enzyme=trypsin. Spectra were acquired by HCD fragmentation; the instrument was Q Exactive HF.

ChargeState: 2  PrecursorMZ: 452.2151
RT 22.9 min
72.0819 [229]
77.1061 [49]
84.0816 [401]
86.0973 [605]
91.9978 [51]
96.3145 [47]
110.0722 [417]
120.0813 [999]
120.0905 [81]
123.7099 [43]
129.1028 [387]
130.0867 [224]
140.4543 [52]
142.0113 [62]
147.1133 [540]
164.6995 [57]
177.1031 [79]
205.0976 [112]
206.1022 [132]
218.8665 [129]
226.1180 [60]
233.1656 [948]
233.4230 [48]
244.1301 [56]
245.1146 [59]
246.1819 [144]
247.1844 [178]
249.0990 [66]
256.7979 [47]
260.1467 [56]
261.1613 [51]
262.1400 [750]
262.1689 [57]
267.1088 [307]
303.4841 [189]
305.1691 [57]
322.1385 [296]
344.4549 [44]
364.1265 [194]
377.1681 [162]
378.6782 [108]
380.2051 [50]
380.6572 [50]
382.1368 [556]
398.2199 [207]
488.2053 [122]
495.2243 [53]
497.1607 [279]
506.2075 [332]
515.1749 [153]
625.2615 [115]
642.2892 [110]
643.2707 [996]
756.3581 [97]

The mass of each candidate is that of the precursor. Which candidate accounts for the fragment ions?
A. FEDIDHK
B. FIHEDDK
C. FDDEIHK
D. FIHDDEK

Result: B, FIHEDDK. How many b and y ions does each candidate match? 3 for A, 11 for B, 3 for C and 8 for D.

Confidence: near certain, 99%
Ions assigned:
84.0816 → imm. K-NH3
86.0973 → imm. L/I
110.0722 → imm. H
120.0813 → imm. F
129.1028 → y1-H2O
130.0867 → y1-NH3
147.1133 → y1
233.1656 → a2
244.1301 → y2-H2O
245.1146 → y2-NH3
249.0990 → int HE-H2O
261.1613 → b2
262.1400 → y2
267.1088 → int HE
322.1385 → y5²⁺
364.1265 → int HED-H2O
377.1681 → y3
378.6782 → y6²⁺
380.2051 → b3-H2O
382.1368 → int HED
398.2199 → b3
488.2053 → y4-H2O
495.2243 → int IHED
497.1607 → int HEDD
506.2075 → y4
625.2615 → y5-H2O
642.2892 → b5
643.2707 → y5
756.3581 → y6